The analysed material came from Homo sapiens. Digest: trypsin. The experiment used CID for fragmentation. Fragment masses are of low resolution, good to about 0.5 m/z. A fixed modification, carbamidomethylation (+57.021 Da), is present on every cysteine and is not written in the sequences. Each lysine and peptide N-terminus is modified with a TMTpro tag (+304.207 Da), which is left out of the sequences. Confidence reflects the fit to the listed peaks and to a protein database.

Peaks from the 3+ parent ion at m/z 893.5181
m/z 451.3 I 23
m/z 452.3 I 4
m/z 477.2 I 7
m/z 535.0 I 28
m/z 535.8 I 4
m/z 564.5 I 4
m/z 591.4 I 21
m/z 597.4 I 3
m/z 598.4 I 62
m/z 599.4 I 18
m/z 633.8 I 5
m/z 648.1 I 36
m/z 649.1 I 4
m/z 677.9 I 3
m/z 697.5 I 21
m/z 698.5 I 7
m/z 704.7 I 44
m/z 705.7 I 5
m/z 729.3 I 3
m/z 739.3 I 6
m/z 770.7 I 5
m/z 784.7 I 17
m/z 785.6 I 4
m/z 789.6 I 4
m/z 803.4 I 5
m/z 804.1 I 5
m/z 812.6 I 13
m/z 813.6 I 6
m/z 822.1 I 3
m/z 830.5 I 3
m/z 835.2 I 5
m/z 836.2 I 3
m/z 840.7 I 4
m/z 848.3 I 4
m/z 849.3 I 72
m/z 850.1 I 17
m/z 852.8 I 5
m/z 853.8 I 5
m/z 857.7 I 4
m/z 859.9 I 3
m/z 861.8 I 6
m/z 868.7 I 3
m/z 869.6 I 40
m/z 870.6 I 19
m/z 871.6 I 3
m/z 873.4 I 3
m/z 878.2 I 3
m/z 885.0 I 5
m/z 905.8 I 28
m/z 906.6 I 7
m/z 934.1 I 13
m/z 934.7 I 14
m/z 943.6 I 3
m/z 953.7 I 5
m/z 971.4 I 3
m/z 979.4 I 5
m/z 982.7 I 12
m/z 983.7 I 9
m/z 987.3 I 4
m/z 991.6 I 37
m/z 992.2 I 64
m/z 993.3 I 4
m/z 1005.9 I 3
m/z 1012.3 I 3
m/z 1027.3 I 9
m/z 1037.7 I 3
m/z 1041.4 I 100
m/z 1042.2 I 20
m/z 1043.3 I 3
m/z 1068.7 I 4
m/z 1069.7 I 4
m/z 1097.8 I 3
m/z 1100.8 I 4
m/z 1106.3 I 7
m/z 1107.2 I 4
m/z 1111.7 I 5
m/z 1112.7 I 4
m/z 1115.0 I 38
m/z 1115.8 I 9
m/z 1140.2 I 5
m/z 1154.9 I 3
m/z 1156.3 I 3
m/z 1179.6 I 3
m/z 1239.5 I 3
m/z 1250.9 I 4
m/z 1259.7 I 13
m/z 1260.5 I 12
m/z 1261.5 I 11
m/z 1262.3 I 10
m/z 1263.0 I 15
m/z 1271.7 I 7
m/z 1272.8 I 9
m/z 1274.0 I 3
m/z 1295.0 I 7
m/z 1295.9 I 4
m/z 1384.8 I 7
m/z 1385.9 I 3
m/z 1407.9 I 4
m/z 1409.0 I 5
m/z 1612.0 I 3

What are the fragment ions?
451.3 -> y1, 598.4 -> y2, 697.5 -> y3, 812.6 -> y4, 869.6 -> y5, 982.7 -> y6, 1111.7 -> y7, 1271.7 -> y8, 1384.8 -> y9, 953.7 -> b3, 1068.7 -> b4, 535.0 -> b4^2, 591.4 -> b5^2, 1295.0 -> b6, 648.1 -> b6^2, 1407.9 -> b7, 704.7 -> b7^2, 784.7 -> b8^2, 849.3 -> b9^2, 905.8 -> b10^2, 934.1 -> b11^2, 991.6 -> b12^2, 1041.4 -> b13^2, 1115.0 -> b14^2, 452.3 -> y1 iso1, 599.4 -> y2 iso1, 698.5 -> y3 iso1, 813.6 -> y4 iso1, 870.6 -> y5 iso1, 983.7 -> y6 iso1, 1112.7 -> y7 iso1, 1295.9 -> b6 iso1, 1385.9 -> y9 iso1

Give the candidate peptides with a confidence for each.
  TKDDIIICEIGDVFK	0.99

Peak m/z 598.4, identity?
Peak at m/z 598.4, assigned y2: the last 2 residues (FK), charge 1+.

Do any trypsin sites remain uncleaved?
The peptide has 1, after K2.

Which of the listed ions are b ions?
b3, b4, b5, b6, b7, b8, b9, b10, b11, b12, b13 and b14.